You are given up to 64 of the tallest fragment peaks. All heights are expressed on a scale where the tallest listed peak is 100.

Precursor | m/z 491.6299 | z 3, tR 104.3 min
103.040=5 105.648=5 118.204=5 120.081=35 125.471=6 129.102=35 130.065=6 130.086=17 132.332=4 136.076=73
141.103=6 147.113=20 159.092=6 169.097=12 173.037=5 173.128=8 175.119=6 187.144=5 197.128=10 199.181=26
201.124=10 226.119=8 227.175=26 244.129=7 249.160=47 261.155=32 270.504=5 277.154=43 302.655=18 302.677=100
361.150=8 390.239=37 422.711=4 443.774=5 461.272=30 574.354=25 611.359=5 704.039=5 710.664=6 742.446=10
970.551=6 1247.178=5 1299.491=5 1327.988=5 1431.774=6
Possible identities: {"YIIILDPAISINK": 0.99}
Bonds covered: 8 of 12
Observed mass: 1471.868 Da
Identified fragments: 129.102 y1-H2O | 130.086 y1-NH3 | 136.076 Imm-Y | 141.103 int(PA-CO) | 147.113 y1 | 169.097 int(PA) | 173.128 int(IS-CO) | 199.181 int(II-CO) | 201.124 int(IS) | 227.175 int(II) | 244.129 y2-NH3 | 249.160 a2 | 261.155 y2 | 277.154 b2 | 390.239 b3 | 461.272 y4 | 574.354 y5 | 742.446 y7 | 970.551 y9

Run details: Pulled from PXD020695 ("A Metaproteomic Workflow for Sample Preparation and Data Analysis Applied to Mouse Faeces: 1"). Sample details: organism: mouse gut metagenome; material: faeces. The digesting enzyme was trypsin. Acquisition: HCD on Q Exactive HF.